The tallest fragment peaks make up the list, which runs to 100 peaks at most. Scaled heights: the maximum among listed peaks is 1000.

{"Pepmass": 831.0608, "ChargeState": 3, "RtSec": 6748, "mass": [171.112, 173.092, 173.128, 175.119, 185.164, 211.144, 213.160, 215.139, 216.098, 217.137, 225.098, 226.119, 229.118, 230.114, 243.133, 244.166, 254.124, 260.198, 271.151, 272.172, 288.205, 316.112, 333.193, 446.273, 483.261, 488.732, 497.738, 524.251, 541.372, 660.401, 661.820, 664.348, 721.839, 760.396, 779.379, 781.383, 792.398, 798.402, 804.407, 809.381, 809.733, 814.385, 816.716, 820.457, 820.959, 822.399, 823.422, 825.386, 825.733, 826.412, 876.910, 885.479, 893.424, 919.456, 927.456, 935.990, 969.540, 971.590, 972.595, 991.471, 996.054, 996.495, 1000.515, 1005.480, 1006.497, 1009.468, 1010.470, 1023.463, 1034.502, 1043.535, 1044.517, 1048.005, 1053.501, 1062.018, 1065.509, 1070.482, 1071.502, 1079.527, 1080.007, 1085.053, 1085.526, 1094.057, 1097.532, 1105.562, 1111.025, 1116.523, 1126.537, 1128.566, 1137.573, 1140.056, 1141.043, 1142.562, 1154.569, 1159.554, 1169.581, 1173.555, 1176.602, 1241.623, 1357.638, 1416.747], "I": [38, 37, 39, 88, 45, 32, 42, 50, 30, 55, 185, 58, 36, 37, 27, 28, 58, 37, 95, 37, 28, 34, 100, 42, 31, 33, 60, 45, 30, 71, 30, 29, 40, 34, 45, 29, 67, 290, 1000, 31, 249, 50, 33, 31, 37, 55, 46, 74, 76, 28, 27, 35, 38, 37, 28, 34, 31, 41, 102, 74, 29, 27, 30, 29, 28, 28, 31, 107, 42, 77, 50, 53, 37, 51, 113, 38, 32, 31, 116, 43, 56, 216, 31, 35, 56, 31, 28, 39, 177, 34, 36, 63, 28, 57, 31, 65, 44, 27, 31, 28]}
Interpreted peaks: 226.119 [internal PGA] | 254.124 [b2-NH3+] | 271.151 [b2+] | 333.193 [y2+] | 446.273 [y3+] | 488.732 [b10-H2O++] | 497.738 [b10++] | 524.251 [b11-H2O++] | 661.820 [b13++] | 664.348 [b7+] | 779.379 [b8+] | 804.407 [y6-H2O+] | 809.733 [prec-CH4SO+++] | 825.386 [prec-NH3+++] | 893.424 [b9+] | 1006.497 [y8-CH4SO+] | 1023.463 [b19++] | 1053.501 [y19-H2O++] | 1065.509 [b11+] | 1070.482 [y8+] | 1071.502 [b20-NH3++] | 1080.007 [b20++] | 1105.562 [y9-CH4SO+] | 1111.025 [y20++] | 1169.581 [y9+] | 1176.602 [y10-CH4SO+]
Putative peptide: NRPPGAADNTAWAVM(ox)TPQELWK, carrying a sodium ion in place of a proton (+21.982 Da) at an undetermined site - 0.90
Precursor neutral mass: 2490.161 Da

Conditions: The study's record names Homo sapiens and Mus musculus. The enzyme used for digestion was trypsin. What were the spectra measured on? Q Exactive.